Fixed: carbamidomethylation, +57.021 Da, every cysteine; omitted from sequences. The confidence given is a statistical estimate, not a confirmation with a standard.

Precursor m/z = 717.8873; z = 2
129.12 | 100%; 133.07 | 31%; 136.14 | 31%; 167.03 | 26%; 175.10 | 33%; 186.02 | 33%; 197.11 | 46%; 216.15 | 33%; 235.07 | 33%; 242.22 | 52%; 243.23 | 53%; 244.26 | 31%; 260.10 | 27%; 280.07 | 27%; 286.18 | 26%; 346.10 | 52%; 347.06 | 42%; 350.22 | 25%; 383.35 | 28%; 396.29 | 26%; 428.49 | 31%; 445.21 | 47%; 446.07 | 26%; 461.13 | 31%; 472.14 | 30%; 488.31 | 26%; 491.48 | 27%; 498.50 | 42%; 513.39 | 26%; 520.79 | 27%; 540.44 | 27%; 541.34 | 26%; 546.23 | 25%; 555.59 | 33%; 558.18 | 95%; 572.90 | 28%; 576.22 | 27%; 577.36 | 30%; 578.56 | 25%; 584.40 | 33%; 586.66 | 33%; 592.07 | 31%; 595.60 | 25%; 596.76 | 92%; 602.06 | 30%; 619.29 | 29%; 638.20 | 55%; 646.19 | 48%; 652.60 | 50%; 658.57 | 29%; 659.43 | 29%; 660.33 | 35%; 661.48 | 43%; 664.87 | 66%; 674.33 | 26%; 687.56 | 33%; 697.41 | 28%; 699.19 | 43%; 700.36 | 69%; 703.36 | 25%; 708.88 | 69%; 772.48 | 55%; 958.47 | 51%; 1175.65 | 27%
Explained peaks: 260.10 is y2 | 592.07 is y5 | 445.21 is b4 | 558.18 is b5 | 772.48 is b7 | 958.47 is b9 | 1175.65 is b11 | 540.44 is b5-H2O | 708.88 is prec-H2O 2+
Peptide matches:
1. TSKKITIADCGQI (0.99)
Mods: only the fixed ones
Chemical formula: C60H107N17O21S
Theoretical neutral mass: 1433.7548 Da
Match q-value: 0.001
Observed mass: 1433.760 Da
Residues whose order the peaks leave open: T1-K4, T6-I7, C10-G11, Q12-I13

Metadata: This one is from Sus scrofa domesticus. Sample details: strain: Duroc; material: seminal plasma extracellular vesicles; method: nano-LC C18, Orbitrap Fusion Lumos, positive mode, data-dependent acquisition. The digestion used trypsin. Peptide fragmentation: HCD. Expect fragment mass errors of up to 0.5 m/z.